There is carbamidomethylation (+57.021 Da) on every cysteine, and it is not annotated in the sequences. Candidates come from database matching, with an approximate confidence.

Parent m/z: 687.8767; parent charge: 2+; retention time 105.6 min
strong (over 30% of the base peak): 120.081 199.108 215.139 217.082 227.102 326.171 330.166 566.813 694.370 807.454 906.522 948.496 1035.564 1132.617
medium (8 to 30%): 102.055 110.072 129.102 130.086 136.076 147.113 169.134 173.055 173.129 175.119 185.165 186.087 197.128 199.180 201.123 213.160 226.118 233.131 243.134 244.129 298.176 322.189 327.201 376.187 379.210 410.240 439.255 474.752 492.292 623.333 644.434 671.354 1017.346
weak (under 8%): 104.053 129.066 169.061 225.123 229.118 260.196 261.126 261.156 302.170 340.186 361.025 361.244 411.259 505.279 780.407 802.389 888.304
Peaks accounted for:
175.119	y1
322.189	y2
379.210	y3
492.292	y4
623.333	y5
694.370	y6
807.454	y7
906.522	y8
1035.564	y9
1132.617	y10
566.813	y10++
243.134	b2
340.186	b3
225.123	b2-H2O
102.055	a1
215.139	a2
185.165	int. VI-CO
199.108	int. PE-CO
201.123	int. EV-CO
213.160	int. VI
227.102	int. PE
229.118	int. EV
326.171	int. PEV
439.255	int. LPEV
104.053	Imm-M
120.081	Imm-F
Interpretation: ELPEVIAMLGFR
ID confidence: 99%
Other candidates: nothing close
Molecular formula: C63H103N15O17S | Bond coverage: 10 of 11 | Source protein: Catenin delta-1 (CTNND1, O60716) | Residues: 367-378 | Organism: Homo sapiens | Observed mass: 1373.739 Da | Residues whose order the peaks leave open: E1-L2

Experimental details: Species of origin: Homo sapiens. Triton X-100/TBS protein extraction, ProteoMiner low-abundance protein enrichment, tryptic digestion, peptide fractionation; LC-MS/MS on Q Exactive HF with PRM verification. Peptides were fragmented with HCD.